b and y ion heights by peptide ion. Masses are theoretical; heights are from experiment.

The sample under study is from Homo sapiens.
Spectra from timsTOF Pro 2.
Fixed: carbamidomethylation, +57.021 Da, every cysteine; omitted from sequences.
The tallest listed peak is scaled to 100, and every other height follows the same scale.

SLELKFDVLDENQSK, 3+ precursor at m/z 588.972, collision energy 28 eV
234.1448 14 y(2)+
330.1660 36 b(3)+
476.2463 70 y(4)+
571.3450 100 b(5)+
605.2889 43 y(5)+
661.8329 53 y(11)++
718.3750 61 y(12)++
720.3159 97 y(6)+
833.4000 74 y(7)+
833.4404 30 b(7)+
932.5088 63 b(8)+
1045.5928 69 b(9)+
1047.4952 14 y(9)+
1194.5637 34 y(10)+

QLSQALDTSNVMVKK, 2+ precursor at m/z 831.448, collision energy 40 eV
242.1499 32 b(2)+
275.2078 93 y(2)+
329.1819 40 b(3)+
457.2405 100 b(4)+
505.3167 25 y(4)+
528.2776 67 b(5)+
604.3851 33 y(5)+
641.3617 11 b(6)+
718.4280 60 y(6)+
805.4600 28 y(7)+
906.5077 29 y(8)+
1021.5347 13 y(9)+
1134.6188 24 y(10)+
1205.6559 30 y(11)+
1420.7465 28 y(13)+

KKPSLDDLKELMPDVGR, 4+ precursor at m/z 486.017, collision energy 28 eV
232.1404 99 y(2)+
257.1972 73 b(2)+
272.1479 72 y(5)++
331.2088 15 y(3)+
446.2358 100 y(4)+
543.2885 31 y(5)+

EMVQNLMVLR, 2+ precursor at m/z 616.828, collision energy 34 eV
261.0904 33 b(2)+
288.2030 35 y(2)+
360.1588 14 b(3)+
387.2714 33 y(3)+
518.3119 100 y(4)+
631.3960 94 y(5)+
715.3444 23 b(6)+
745.4389 60 y(6)+
873.4975 45 y(7)+
972.5659 55 y(8)+

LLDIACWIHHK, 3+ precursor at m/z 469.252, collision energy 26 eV
284.1717 69 y(2)+
342.2024 31 b(3)+
360.7007 17 y(5)++
421.2306 58 y(3)+
440.7160 33 y(6)++
476.2345 100 y(7)++
526.3235 24 b(5)+
532.7766 60 y(8)++
534.3147 60 y(4)+
590.2900 25 y(9)++
646.8320 18 y(10)++
720.3940 46 y(5)+
872.4335 11 b(7)+
880.4247 46 y(6)+
951.4618 57 y(7)+
1064.5458 9 y(8)+
1179.5728 4 y(9)+

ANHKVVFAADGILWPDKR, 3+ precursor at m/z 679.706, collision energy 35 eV
303.2139 38 y(2)+
323.1462 12 b(3)+
351.1901 19 y(5)++
407.7321 19 y(6)++
418.2408 29 y(3)+
451.2412 27 b(4)+
464.2742 35 y(7)++
469.7640 19 b(9)++
492.7849 9 y(8)++
515.2936 100 y(4)+
527.2775 27 b(10)++
550.2984 32 y(9)++
550.3096 18 b(5)+
555.7881 47 b(11)++
612.3302 52 b(12)++
649.3780 4 b(6)+
668.8723 4 b(13)++
701.3729 23 y(5)+
796.4464 10 b(7)+
814.4570 18 y(6)+
857.9856 11 y(15)++
867.4835 19 b(8)+
927.5411 4 y(7)+
938.5207 9 b(9)+
984.5625 12 y(8)+
1099.5895 11 y(9)+
1110.5691 16 b(11)+
1170.6266 28 y(10)+
1223.6531 16 b(12)+
1241.6637 11 y(11)+
1336.7372 11 b(13)+
1388.7321 15 y(12)+